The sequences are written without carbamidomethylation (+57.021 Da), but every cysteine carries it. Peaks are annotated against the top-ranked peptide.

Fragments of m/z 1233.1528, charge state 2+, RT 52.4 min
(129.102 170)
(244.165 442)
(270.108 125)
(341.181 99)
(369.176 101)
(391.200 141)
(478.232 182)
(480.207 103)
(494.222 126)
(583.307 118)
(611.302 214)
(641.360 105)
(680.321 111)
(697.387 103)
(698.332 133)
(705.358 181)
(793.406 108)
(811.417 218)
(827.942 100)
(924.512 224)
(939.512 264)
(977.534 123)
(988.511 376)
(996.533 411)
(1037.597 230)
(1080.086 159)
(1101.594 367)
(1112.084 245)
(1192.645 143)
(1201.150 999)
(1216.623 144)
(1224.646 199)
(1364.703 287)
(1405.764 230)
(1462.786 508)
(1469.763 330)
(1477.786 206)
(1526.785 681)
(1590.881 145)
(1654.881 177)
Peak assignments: [(1201.150, "precursor-CH4SO^2"), (1526.785, "y15"), (1462.786, "y15-CH4SO"), (244.165, "y2"), (996.533, "b10"), (988.511, "y9"), (1101.594, "y10"), (1469.763, "y14"), (1364.703, "b14"), (939.512, "b9"), (1112.084, "y22^2"), (1405.764, "y14-CH4SO"), (1037.597, "y10-CH4SO"), (924.512, "y9-CH4SO"), (811.417, "b8"), (611.302, "b6"), (1477.786, "b15"), (1224.646, "precursor-NH3^2"), (478.232, "y4"), (705.358, "y6"), (1654.881, "y16"), (129.102, "y1-H2O"), (1080.086, "y22-CH4SO^2"), (1590.881, "y16-CH4SO"), (1216.623, "y11"), (391.200, "y3"), (698.332, "b7"), (494.222, "b5-H2O"), (270.108, "int GPD"), (977.534, "y19^2"), (583.307, "a6"), (680.321, "b7-H2O"), (793.406, "b8-H2O"), (641.360, "y6-CH4SO"), (369.176, "int GPDV"), (827.942, "y16^2")]
Putative IDs:
1. LEGPDVSLKGPGVDLPSVNLSM(ox)PK 0.99
Theoretical neutral mass: 2464.2883 Da
Error: +1.1 ppm
Matched intensity: 95%
Organism: Homo sapiens
Order not shown by the fragments: L1-E2, G3-D5, P11-V13, P16-V18, N19-L20, P23-K24

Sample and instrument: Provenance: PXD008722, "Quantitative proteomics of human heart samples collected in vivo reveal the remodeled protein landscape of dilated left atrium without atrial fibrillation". The sample is from Homo sapiens. The sample: material: right atrium biopsy; clinical group: mitral valve regurgitation; fraction: 12. Proteins were subjected to digestion with trypsin. Peptides were fragmented with HCD and the spectra were recorded on Q Exactive.